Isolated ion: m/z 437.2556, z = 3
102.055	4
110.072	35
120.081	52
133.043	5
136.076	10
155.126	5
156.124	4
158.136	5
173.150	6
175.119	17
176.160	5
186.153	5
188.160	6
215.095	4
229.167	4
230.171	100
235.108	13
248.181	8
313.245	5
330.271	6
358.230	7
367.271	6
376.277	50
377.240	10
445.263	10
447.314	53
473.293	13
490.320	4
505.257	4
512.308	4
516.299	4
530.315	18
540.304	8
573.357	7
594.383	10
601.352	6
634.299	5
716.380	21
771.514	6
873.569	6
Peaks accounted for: Imm-F 120.08; cleaved tag 230.17; a1 330.27; y1 376.28; y2 447.31; b2 473.29; b3-H2O 512.31; b3 530.32; a4 573.36; y3 594.38; b4 601.35; b5 716.38
Shortlist:
- K(tmt)DGADFAK(tmt) [95%]
Precursor error: +0.5 ppm
Bond coverage: 6 of 7
Residues whose order the peaks leave open: K1-D2

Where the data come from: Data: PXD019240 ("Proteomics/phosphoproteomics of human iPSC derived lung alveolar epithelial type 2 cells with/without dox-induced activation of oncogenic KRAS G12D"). Sample organism: Homo sapiens. The sample: strain: iPSC line with NKX2-1 GFP and SFTPC tdTomato reporters; material: iPSC-derived alveolar epithelial type 2 cells; genotype: doxycycline-inducible KRAS G12D in AAVS1; extract: whole proteome; tmt mix: doxycycline vs vehicle. The sample was digested using trypsin. The experiment used Q Exactive HF-X as its mass spectrometer. Note that fragments of known charge are reported as if singly charged.